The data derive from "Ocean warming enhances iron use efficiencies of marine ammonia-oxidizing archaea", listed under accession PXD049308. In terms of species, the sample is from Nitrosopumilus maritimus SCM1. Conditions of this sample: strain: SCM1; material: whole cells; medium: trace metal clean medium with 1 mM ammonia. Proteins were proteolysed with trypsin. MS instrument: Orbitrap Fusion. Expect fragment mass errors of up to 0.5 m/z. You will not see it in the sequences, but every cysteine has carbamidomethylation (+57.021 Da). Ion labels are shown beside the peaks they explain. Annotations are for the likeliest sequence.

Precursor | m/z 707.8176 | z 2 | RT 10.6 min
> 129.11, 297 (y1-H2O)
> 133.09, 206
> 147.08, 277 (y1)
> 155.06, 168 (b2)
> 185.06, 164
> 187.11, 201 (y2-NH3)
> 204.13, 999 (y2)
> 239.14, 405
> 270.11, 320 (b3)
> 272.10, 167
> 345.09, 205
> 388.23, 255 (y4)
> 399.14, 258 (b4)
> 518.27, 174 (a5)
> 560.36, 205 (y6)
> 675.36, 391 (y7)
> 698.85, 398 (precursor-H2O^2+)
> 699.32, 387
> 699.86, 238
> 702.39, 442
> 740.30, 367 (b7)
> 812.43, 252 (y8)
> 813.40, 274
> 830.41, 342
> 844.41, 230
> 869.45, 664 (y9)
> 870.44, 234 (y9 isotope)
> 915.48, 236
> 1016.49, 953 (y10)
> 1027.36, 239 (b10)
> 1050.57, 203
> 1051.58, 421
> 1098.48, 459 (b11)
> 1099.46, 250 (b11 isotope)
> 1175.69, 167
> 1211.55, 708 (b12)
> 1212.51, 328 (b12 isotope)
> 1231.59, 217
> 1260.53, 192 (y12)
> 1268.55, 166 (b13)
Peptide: GPDEFGHDGDAIGK (near certain)
PTMs: none | Theoretical neutral mass: 1413.6161 Da | Precursor error: +3.2 ppm | Bonds covered: 11 of 13 | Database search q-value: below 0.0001